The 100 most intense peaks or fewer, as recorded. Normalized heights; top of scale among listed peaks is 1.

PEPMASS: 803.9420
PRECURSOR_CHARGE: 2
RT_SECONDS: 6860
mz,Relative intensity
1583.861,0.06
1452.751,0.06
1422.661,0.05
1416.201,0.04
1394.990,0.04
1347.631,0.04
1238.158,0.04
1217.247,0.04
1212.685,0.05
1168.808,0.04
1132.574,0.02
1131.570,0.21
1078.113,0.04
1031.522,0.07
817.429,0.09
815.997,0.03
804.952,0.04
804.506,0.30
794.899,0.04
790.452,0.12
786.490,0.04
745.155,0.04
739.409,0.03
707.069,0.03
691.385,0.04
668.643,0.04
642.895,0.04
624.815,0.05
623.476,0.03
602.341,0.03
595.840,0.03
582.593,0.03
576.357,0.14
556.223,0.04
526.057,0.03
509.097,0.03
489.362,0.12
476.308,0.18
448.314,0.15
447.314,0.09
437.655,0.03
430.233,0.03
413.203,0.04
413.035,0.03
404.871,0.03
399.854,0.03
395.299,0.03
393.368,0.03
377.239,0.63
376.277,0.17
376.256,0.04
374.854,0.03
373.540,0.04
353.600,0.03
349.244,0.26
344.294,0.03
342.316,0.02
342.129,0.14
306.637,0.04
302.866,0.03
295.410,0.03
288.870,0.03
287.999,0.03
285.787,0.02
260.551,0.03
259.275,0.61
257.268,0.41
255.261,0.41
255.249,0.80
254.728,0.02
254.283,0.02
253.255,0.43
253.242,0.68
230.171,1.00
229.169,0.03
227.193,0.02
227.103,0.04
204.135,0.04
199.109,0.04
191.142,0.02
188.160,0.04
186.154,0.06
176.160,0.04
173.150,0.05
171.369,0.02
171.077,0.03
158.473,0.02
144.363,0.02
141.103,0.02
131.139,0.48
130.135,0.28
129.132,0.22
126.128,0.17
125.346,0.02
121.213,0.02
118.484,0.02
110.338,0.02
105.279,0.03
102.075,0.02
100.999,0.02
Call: [TMT6plex]-FVPEDVDEAK[TMT6plex] (firm)
Modified residues: a TMT 6/10/11-plex tag on the N-terminus and a TMT 6/10/11-plex tag on K10 | Mass error: +2.4 ppm | Intensity explained: 42% | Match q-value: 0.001 | Protein's organism: Mytilus galloprovincialis | Neutral mass: 1605.869 Da | Order taken from the database: P3-D5
Assigned peaks: 126.128 (reporter ion), 129.132 (reporter ion), 130.135 (reporter ion), 131.139 (reporter ion), 230.171 (tag ion), 342.129 (internal PED), 349.244 (a1), 376.277 (y1), 377.239 (b1), 447.314 (y2), 448.314 (a2), 476.308 (b2), 556.223 (internal PEDVD), 576.357 (y3), 691.385 (y4), 790.452 (y5), 817.429 (b5), 1031.522 (b7), 1131.570 (y8), 1132.574 (y8 isotope)

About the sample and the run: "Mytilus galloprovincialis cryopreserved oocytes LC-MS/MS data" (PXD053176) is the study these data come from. The analysed material came from Mytilus galloprovincialis. Sample conditions: material: oocytes; multiplexed conditions: seawater control, DMSO 1.5 M, ethylene glycol 1.5 M, each cryoprotectant with flash freezing or monitored slow freezing; fraction: 2. The proteins underwent trypsin digestion. The experiment used LTQ Orbitrap Elite as its mass spectrometer.